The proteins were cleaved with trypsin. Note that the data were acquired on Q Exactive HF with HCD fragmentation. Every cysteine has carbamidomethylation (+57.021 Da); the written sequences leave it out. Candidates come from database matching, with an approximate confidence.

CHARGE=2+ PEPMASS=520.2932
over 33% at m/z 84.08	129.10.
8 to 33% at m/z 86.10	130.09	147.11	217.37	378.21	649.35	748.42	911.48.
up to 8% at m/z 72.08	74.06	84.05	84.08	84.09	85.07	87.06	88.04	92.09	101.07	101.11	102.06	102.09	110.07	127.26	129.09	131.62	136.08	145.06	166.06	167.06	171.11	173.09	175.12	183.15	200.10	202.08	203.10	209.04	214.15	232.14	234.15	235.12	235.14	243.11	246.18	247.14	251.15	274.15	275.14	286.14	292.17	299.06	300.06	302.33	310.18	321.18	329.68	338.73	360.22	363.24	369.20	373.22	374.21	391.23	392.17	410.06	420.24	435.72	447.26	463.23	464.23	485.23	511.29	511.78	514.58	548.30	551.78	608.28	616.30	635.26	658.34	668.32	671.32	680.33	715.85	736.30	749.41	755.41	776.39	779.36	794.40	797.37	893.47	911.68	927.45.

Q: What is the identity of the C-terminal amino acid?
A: Lysine (K).

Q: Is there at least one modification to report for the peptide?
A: Nope.

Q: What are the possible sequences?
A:
  KYVTTSNVK (confident)

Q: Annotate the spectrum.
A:
72.08,immonium V
74.06,immonium T
84.08,immonium K-NH3
87.06,immonium N
101.11,a1
129.10,y1-H2O
130.09,y1-NH3
136.08,immonium Y
147.11,y1
246.18,y2
274.15,b2-H2O
275.14,b2-NH3
292.17,b2
360.22,y3
363.24,a3
373.22,b3-H2O
374.21,b3-NH3
391.23,b3
447.26,y4
511.29,p-H2O²⁺
511.78,p-NH3²⁺
548.30,y5
649.35,y6
748.42,y7
776.39,b7-H2O
794.40,b7
893.47,b8
911.48,y8
Probably mixed in: LGDPHTVSSK/2 at m/z 520.77, with b2 171.11, y2 234.15, b3 286.14, y3 321.18, y4 420.24, y7 755.41, y9 927.45